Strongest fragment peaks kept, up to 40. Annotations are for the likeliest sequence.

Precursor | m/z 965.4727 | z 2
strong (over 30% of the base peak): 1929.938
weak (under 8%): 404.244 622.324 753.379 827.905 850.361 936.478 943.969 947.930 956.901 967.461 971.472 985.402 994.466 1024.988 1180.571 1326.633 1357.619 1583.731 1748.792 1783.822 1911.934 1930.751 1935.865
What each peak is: y4 at 404.244, b6 at 622.324, y9 at 936.478, b9 at 994.466, b15 at 1583.731, b17 at 1783.822, prec at 1929.938
Possible identities:
  KGVHAEEGWPNSAYGVTK, strong, 90%
Mods: none | Elemental formula: C86H128N24O27 | Calculated monoisotopic mass: 1928.9381 Da | Matched intensity: 77% | Cleavages seen: 5 of 17 | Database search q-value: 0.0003 | Protein: Carbonyl reductase [NADPH] 1 (Cbr1, P48758) | Location: 181-198 | Measured neutral mass: 1928.931 Da | Order taken from the database: K1-E6, E7-W9, P10-Y14, V16-T17

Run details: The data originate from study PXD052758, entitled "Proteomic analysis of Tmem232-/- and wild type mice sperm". Species: Mus musculus. Recorded for this sample: material: sperm from caudal epididymis; time: 8 weeks old; multiplexed genotypes: Tmem232 knockout and wild type. Proteolysis was carried out with trypsin. Recorded on timsTOF Pro. The peak lists were processed by MaxQuant, which moves fragments of known charge to their 1+ m/z.